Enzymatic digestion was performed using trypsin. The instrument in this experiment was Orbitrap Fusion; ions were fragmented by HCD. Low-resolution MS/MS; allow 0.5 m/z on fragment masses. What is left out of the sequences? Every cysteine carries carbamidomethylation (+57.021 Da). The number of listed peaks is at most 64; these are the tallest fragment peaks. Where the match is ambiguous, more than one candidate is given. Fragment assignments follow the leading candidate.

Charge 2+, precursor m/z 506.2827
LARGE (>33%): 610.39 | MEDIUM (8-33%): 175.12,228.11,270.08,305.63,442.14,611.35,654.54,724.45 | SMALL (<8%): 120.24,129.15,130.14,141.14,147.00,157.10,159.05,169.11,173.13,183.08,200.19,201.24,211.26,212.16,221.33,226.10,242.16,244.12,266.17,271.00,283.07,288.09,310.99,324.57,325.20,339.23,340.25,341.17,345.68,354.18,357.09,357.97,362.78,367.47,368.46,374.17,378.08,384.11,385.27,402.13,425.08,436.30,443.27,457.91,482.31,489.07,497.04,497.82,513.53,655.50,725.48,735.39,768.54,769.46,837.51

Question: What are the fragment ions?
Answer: 442.14 y4, 610.39 y6 +PA, 305.63 y6^2, 724.45 y7 +N, 288.09 b3 +SSL, 402.13 b4 +N, 270.08 b3-H2O, 384.11 b4-H2O, 482.31 b5-NH3, 147.00 a2, 175.12 b2 or y1, 443.27 y4 isotope, 611.35 y6 isotope, 725.48 y7 isotope

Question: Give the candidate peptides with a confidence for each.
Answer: SSLNPAPAVR - 0.99

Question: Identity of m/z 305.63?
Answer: m/z 305.63 = y6^2; the last 6 residues (PAPAVR), charge 2+.

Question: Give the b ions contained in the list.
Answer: b3 and b4.

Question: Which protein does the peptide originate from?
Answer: Alpha/beta hydrolase domain-containing protein (BK022_10605, A0A1S1P5Z6), residues 459 to 468; the same sequence is also encoded elsewhere (other genes: 2).

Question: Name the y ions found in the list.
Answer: y4, y6 and y7.